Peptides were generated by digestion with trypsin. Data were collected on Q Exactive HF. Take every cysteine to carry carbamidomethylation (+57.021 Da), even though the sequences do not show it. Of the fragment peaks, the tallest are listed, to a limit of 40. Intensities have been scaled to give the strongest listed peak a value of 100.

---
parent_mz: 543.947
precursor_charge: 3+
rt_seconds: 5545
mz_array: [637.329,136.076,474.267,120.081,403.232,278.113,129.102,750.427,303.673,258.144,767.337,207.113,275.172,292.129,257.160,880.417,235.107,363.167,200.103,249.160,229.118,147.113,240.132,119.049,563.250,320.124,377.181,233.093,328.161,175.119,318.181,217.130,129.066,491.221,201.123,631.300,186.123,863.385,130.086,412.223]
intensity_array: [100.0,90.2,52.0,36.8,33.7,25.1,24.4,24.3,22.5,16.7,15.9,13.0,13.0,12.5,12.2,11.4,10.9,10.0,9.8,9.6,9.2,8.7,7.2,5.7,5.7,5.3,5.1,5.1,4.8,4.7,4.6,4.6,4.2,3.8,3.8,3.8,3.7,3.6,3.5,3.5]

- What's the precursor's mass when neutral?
  1628.819 Da, found by subtracting 1.00728 from the m/z and multiplying the difference by 3.

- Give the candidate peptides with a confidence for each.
  YNVADFGLIYAGAQK [confident]

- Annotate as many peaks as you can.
  imm F	120.081
int AG	129.066
y1-H2O	129.102
y1-NH3	130.086
imm Y	136.076
y1	147.113
int AQ	200.103
int YA-CO	207.113
int YA	235.107
y2-H2O	257.160
y2-NH3	258.144
y2	275.172
b2	278.113
int YAG	292.129
int FGL	318.181
int DFG	320.124
int AGAQ	328.161
int YAGA	363.167
b3	377.181
y4	403.232
y5	474.267
b5	563.250
y6	637.329
y7	750.427
b7	767.337
b8-NH3	863.385
b8	880.417